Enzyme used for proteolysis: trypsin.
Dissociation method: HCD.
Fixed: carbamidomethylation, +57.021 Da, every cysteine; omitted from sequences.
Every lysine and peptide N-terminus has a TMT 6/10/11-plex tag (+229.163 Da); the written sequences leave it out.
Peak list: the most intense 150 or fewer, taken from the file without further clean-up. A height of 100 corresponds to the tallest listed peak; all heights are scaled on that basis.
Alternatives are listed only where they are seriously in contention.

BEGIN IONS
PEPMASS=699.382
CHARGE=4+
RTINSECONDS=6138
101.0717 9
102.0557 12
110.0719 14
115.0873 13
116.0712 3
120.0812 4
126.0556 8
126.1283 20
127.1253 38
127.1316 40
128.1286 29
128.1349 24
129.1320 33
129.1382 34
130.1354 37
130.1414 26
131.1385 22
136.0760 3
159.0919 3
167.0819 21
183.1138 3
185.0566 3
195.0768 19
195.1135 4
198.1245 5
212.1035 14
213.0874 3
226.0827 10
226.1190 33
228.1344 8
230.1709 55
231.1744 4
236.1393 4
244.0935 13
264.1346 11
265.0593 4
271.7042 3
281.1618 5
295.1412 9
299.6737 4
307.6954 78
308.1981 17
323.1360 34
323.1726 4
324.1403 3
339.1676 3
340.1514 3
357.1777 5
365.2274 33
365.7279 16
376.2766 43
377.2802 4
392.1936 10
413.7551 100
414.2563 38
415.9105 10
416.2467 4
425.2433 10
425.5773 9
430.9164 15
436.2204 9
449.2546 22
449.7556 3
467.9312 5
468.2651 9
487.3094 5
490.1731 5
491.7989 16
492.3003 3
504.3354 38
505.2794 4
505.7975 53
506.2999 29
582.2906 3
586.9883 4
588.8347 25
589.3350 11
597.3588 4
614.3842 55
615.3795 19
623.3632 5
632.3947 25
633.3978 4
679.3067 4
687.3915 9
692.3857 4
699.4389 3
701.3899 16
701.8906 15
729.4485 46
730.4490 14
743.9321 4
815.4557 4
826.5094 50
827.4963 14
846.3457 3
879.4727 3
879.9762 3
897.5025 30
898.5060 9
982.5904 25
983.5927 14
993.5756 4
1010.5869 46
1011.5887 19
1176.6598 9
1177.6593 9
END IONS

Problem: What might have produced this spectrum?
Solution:
1. RLDPDAIPS[+79.9663]PQLNELPPQQK, 99%

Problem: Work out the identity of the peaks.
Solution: 101.0717 -> immonium Q, 102.0557 -> immonium E, 126.1283 -> tag reporter, 127.1253 -> tag reporter, 127.1316 -> tag reporter, 128.1286 -> tag reporter, 128.1349 -> tag reporter, 129.1320 -> tag reporter, 129.1382 -> tag reporter, 130.1354 -> tag reporter, 130.1414 -> tag reporter, 131.1385 -> tag reporter, 195.1135 -> internal PP, 198.1245 -> internal PQ-CO, 213.0874 -> internal DP, 226.0827 -> internal NE-H2O, 226.1190 -> internal PQ, 228.1344 -> internal LN, 230.1709 -> tag ion, 231.1744 -> tag ion M+1, 244.0935 -> internal NE, 265.0593 -> internal PS[+79.9663], 307.6954 -> b3^2, 308.1981 -> internal LPP, 323.1726 -> internal PPQ, 339.1676 -> internal LNE-H2O, 357.1777 -> internal LNE, 365.2274 -> y4^2, 365.7279 -> y4^2 M+1, 376.2766 -> y1, 377.2802 -> y1 M+1, 413.7551 -> y5^2, 414.2563 -> y5^2 M+1, 449.2546 -> b6^2, 449.7556 -> b6^2 M+1, 487.3094 -> y2-NH3, 490.1731 -> internal PS[+79.9663]PQ, 504.3354 -> y2, 505.7975 -> b7^2, 506.2999 -> b7^2 M+1, 582.2906 -> internal PQLNE, 588.8347 -> b9-H3PO4^2, 589.3350 -> b9-H3PO4^2 M+1, 597.3588 -> b3-NH3, 614.3842 -> b3, 632.3947 -> y3, 633.3978 -> y3 M+1, 701.3899 -> b11-H3PO4^2, 701.8906 -> b11-H3PO4^2 M+1, 729.4485 -> y4, 730.4490 -> y4 M+1, 879.4727 -> b14-H3PO4^2, 879.9762 -> b14-H3PO4^2 M+1, 897.5025 -> b6, 898.5060 -> b6 M+1, 982.5904 -> a7, 983.5927 -> a7 M+1, 1010.5869 -> b7, 1011.5887 -> b7 M+1, 1176.6598 -> b9-H3PO4, 1177.6593 -> b9-H3PO4 M+1

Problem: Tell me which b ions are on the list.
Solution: b3, b6 and b7.